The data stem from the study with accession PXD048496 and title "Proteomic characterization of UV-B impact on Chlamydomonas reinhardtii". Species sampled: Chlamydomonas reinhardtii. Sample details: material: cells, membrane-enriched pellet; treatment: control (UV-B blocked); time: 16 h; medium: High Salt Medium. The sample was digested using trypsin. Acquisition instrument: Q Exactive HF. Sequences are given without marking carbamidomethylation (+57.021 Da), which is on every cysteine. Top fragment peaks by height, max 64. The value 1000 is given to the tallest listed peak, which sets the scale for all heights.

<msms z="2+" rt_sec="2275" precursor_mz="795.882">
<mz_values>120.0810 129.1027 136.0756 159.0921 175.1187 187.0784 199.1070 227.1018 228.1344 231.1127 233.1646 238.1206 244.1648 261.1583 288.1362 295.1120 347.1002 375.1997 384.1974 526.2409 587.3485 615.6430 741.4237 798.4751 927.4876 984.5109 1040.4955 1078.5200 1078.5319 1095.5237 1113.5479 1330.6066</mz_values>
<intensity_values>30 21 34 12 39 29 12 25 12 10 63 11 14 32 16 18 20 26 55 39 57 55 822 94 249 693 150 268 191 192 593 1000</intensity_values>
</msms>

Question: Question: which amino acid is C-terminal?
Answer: Arginine [R].

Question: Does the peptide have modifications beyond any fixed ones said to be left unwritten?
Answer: No.

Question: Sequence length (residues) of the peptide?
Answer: Number of residues: 15.

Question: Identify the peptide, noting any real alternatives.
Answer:
#1 LFGCEGGEPGLVAER | 0.99

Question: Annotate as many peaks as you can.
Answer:
y(1): 175.1187
y(3): 375.1997
y(5): 587.3485
y(7): 741.4237
y(9): 927.4876
y(10): 984.5109
y(11): 1113.5479
y(13): 1330.6066
b(2): 261.1583
y(11)-H2O: 1095.5237
a(2): 233.1646
int. EP-CO: 199.1070
int. EP: 227.1018
int. GCE: 347.1002
imm(F): 120.0810